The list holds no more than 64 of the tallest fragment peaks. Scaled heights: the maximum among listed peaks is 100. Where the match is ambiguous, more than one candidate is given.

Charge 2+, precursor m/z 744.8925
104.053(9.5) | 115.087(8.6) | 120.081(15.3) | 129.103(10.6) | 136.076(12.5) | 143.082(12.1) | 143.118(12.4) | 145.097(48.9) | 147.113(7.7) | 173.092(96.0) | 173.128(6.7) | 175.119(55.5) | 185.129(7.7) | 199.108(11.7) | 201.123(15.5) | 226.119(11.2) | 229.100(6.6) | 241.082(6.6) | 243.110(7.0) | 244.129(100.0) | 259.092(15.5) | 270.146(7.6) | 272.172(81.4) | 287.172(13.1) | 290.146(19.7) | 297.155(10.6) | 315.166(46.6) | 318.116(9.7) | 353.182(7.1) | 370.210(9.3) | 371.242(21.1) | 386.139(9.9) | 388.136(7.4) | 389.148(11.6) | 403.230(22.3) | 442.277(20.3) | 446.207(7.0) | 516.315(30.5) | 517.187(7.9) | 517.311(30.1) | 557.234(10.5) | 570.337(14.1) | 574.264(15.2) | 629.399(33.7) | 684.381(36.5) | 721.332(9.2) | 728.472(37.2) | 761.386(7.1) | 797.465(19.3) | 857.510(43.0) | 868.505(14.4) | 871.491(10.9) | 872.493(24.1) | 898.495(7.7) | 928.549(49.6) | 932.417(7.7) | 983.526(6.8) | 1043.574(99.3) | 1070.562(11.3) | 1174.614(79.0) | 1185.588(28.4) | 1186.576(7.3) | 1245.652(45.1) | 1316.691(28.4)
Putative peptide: TAAAMDAEVLLLDR
Reliability: 0.99
PTMs: none | Chemical formula: C63H109N17O22S | Intensity explained: 60% | Bonds covered: 12 of 13
Fragment annotation: {"b3": 244.129, "y9": 1043.574, "b2": 173.092, "y10": 1174.614, "y1": 175.119, "y8": 928.549, "a2": 145.097, "b4": 315.166, "y11": 1245.652, "y7": 857.510, "y6": 728.472, "y5": 629.399, "y4": 516.315, "y12": 1316.691, "y3": 403.230, "y2": 290.146, "a4": 287.172, "AAMD internal": 389.148, "b3-H2O": 226.119, "b4-H2O": 297.155, "immonium M": 104.053, "b5": 446.207}
Looks chimeric with: AAGM[+15.9949]NLFQTVDSDALNQAVPR (3+), giving b2 143.082, y2 272.172, y3 371.242, y4 442.277, y5 570.337, b6 574.264, y6 684.381, b7 721.332, y7 797.465, y8 868.505, y9 983.526, y10 1070.562, y11 1185.588

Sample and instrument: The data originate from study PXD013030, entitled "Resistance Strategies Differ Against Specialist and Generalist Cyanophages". Experimental condition: organism: Synechococcus; treatment: cyanophage infection. The protease here was trypsin. Recorded with HCD fragmentation (instrument: Q Exactive).